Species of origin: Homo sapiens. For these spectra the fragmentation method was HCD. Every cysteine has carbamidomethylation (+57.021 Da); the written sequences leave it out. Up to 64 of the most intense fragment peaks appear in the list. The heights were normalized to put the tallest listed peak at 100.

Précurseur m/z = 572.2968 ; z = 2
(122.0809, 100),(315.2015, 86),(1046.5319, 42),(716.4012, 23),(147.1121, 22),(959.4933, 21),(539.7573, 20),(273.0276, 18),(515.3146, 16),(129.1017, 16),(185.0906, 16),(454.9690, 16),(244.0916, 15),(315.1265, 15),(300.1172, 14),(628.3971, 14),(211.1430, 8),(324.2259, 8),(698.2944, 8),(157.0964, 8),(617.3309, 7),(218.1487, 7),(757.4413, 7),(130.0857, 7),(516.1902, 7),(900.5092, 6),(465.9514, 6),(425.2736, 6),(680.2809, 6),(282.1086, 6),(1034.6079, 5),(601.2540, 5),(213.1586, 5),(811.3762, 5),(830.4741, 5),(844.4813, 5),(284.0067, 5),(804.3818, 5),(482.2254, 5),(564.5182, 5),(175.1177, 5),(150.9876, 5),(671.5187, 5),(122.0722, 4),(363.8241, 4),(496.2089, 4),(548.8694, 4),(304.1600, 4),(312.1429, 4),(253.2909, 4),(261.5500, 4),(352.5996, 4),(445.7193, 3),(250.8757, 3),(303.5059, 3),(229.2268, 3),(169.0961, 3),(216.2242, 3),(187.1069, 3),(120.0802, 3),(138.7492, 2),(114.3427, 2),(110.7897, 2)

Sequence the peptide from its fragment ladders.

The precursor appears at m/z 572.2968 with charge 2+; its neutral mass is 1142.579 Da.

y fragments, read from the C-terminus, starting with one water and one proton (19.018):
y1 147.1121: +128.0943 = K
y2 218.1487: +71.0366 = A
y3 315.2015: +97.0528 = P
y5 515.3146: +200.1131 = a gap (could be L/I + S, or T + V, in either order)
y6 628.3971: +113.0825 = L/I
y7 757.4413: +129.0442 = E
y8 844.4813: +87.0400 = S
y9 959.4933: +115.0120 = D
y10 1046.5319: +87.0386 = S
Beyond the last y ion, up to the whole peptide (MH+): 97.05 = P

From a start of one proton (1.007), the b ions read from the N-terminal end:
b2 185.0906: +184.0833 = a gap (could be P + S, in either order)
b3 300.1172: +115.0266 = D
b5 516.1902: +216.0730 = a gap (could be D + T, or E + S, in either order)

Combined: PSDSEL{200.1131}PAK. These steps give only the mass of each gap. L = Leu or Ile.

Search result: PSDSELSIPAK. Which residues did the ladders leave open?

200.1131 = SI (calculated 200.116)
Its calculated mass is 1142.582 Da, and the precursor gives 1142.579.

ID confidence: 99%
Assigned peaks: 147.1121 y1, 218.1487 y2, 315.2015 y3, 515.3146 y5, 628.3971 y6, 757.4413 y7, 844.4813 y8, 959.4933 y9, 1046.5319 y10, 185.0906 b2, 300.1172 b3, 516.1902 b5, 129.1017 y1-H2O, 130.0857 y1-NH3, 282.1086 b3-H2O, 698.2944 b7-H2O, 811.3762 b8-H2O, 157.0964 a2, 169.0961 internal PA, 211.1430 internal IP